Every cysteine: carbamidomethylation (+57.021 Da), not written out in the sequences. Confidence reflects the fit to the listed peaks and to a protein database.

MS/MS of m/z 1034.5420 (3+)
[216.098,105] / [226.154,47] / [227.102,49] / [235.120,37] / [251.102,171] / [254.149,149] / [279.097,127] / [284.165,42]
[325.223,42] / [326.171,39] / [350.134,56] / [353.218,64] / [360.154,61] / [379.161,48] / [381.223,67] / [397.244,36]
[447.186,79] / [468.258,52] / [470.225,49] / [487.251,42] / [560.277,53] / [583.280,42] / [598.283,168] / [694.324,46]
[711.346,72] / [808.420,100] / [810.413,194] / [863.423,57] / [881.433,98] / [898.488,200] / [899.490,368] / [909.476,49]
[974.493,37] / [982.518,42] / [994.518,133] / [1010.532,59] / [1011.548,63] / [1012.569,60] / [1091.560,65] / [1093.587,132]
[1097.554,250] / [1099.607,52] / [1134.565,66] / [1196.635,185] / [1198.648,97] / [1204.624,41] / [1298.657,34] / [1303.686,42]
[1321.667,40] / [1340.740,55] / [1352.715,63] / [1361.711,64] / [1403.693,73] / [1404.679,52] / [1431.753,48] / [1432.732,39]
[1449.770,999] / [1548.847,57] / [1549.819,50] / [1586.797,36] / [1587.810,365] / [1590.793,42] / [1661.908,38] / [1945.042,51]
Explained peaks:
ion	m/z
internal PH	235.120
a2	251.102
internal PGV	254.149
b2	279.097
b3	350.134
internal VPGV	353.218
y3	381.223
internal PSVI	397.244
b4	447.186
y4	468.258
internal PGVSE	470.225
b5	560.277
y5	583.280
internal PGVSEQ	598.283
y6-17	694.324
y6	711.346
y7	810.413
y8	909.476
y9	1010.532
y10	1097.554
y11	1196.635
y13	1352.715
y14-18	1431.753
y14-17	1432.732
y14	1449.770
y15	1548.847
y16	1661.908
y19	1945.042
Best match: DYAPLPGVSEQPSVIVPGVVSTVVQDSPHK (prob. 0.99)
Formula: C139H221N35O45
Intensity explained: 53%
Bonds covered: 18 of 29
Measured neutral mass: 3100.604 Da

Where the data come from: Source species: Schistosoma mansoni. Sample conditions: material: male head; time: adult, 45 days after mouse infection; sex: male. Proteins were cut into peptides with trypsin.